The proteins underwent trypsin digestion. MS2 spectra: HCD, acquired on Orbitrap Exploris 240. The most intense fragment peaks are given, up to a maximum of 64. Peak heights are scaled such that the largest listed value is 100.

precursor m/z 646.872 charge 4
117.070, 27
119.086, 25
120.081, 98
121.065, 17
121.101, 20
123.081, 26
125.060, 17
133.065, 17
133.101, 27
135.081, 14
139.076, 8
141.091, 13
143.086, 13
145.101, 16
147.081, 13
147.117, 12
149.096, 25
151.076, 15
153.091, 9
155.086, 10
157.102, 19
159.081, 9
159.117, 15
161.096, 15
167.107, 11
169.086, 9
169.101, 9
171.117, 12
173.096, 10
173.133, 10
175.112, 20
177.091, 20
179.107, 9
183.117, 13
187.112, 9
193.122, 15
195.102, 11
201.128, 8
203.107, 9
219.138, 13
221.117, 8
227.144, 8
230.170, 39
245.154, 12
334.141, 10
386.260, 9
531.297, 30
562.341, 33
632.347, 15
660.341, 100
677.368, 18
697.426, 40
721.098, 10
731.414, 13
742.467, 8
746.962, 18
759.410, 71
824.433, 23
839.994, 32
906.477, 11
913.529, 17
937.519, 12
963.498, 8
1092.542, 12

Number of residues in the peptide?
The peptide has 17 residues.

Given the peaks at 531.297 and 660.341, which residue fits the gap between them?
The spacing comes out at 129.044. That corresponds to glutamate (E), residue mass 129.043.

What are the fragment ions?
Imm-F 120.08, intact tag 230.17, int FGE 334.14, b_3 531.30, y_3 562.34, a_4 632.35, b_4 660.34, y_4 677.37, y_8^2+ 697.43, a_5 731.41, y_9^2+ 746.96, b_5 759.41, y_5 824.43, y_11^2+ 839.99, b_6 906.48, y_12^2+ 913.53, y_6 937.52, b_7 963.50, b_8 1092.54

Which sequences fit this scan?
[TMT6plex]-SVDEVFGEVVK[TMT6plex]IFDK[TMT6plex]EG 0.99

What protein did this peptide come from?
UMP-CMP kinase (Cmpk1, Q9DBP5), residues 180 to 196.

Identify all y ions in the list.
y3, y4, y5, y6, y8, y9, y11 and y12.